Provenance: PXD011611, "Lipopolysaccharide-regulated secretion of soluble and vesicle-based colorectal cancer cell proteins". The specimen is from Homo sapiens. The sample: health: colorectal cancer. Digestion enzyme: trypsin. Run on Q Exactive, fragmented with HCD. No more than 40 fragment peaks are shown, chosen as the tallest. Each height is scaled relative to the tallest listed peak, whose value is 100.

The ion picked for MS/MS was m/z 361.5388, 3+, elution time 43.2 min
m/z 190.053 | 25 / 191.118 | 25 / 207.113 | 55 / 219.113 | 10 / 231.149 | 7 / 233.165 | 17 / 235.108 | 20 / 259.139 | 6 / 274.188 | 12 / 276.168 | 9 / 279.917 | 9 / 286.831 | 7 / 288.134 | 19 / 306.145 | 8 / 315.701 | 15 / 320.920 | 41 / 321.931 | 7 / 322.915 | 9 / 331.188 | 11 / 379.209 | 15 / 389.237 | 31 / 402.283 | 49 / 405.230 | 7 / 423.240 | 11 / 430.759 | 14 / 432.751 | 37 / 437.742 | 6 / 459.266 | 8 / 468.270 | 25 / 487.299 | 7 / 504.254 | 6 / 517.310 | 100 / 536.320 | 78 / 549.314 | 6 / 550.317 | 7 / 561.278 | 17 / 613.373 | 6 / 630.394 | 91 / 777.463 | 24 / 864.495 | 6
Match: FASFIDKVR [almost certain, 99%]
Modifications: none; Elemental formula: C51H79N13O13; Monoisotopic mass: 1081.5920 Da; Explained intensity: 63%; Bond coverage: 7 of 8; Residues whose order the peaks leave open: V8-R9
Peak labels: 517.310 is y4 | 630.394 is y5 | 207.113 is int SF-CO | 402.283 is y3 | 432.751 is y7 2+ | 389.237 is y6 2+ | 468.270 is y8 2+ | 191.118 is a2 | 777.463 is y6 | 235.108 is int SF | 288.134 is b3-H2O | 315.701 is y5 2+ | 274.188 is y2 | 219.113 is b2 | 306.145 is b3 | 459.266 is y8-H2O 2+ | 613.373 is y5-NH3 | 864.495 is y7